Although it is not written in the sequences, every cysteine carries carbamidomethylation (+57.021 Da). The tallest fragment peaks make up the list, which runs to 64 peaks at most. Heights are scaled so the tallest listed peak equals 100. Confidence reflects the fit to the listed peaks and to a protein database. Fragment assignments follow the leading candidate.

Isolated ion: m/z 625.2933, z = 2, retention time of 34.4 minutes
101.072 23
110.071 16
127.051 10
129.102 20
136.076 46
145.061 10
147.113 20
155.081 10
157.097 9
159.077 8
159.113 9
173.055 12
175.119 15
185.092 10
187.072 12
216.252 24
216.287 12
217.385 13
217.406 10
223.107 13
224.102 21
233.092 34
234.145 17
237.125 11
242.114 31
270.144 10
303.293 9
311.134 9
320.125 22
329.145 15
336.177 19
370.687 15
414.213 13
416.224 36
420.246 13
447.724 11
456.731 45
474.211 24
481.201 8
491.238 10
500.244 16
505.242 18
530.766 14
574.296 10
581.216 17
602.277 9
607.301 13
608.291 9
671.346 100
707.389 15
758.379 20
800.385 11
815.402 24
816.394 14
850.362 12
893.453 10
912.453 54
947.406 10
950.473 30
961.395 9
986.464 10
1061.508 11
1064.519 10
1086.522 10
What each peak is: 175.119: y1, 416.224: y4, 574.296: y6, 671.346: y7, 336.177: y7++, 758.379: y8, 815.402: y9, 912.453: y10, 456.731: y10++, 500.244: y11++, 1086.522: y12, 370.687: y8-H2O++, 447.724: y10-H2O++, 491.238: y11-H2O++, 233.092: b2-H2O, 320.125: b3-H2O, 223.107: a2, 127.051: int GS-H2O, 145.061: int GS, 155.081: int PG, 157.097: int SP-CO, 159.077: int GT, 185.092: int SP, 224.102: int SPG-H2O, 242.114: int SPG, 329.145: int SSPG, 136.076: immonium Y
Proposed sequence: YSSPGSPGTPGSR
Match confidence: near certain
Chemical formula: C52H80N16O20
Error: -1.1 ppm
Explained intensity: 55%
Protein match: Microtubule-associated protein tau (MAPT, P10636)
Residues: 514-526
Peptide ends: one end was not made by the enzyme

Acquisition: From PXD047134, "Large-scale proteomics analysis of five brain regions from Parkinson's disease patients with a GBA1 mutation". The specimen is from Homo sapiens. Sample conditions: material: brain tissue; clinical group: idiopathic Parkinson's disease. Digestion protease: trypsin. The mass spectrometer used was Q Exactive HF, with HCD as the fragmentation method.